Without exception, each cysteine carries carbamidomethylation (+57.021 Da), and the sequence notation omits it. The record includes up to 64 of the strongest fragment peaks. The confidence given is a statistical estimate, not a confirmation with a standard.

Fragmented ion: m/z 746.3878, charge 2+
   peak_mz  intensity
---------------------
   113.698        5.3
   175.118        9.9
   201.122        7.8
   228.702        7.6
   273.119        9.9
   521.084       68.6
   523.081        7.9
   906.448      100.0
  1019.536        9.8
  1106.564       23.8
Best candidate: LSGQSLPVFMQER
Certainty: probable
Lower-ranked matches: none close
Mods: none; Formula: C65H106N18O20S; Calculated mass: 1490.7551 Da; Error: +4.0 ppm; Explained intensity: 64%; Bonds covered: 5 of 12; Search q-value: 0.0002; From protein: Beta-lactamase family protein (CCNA_01638, A0A0H3C8K6)
Fragment assignments:
- 906.45: y7+
- 1106.56: y9+
- 175.12: y1+
- 273.12: int SGQ
- 1019.54: y8+
- 201.12: b2+

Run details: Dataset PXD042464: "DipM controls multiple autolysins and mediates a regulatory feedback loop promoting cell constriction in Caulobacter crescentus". Source organism: Caulobacter vibrioides. Sample details: strain: NA1000 derivative; material: cells; extract: anti-FLAG co-immunoprecipitation after formaldehyde crosslinking. Digestion protease: trypsin. The mass spectrometer used was Q Exactive Plus, with HCD as the fragmentation method.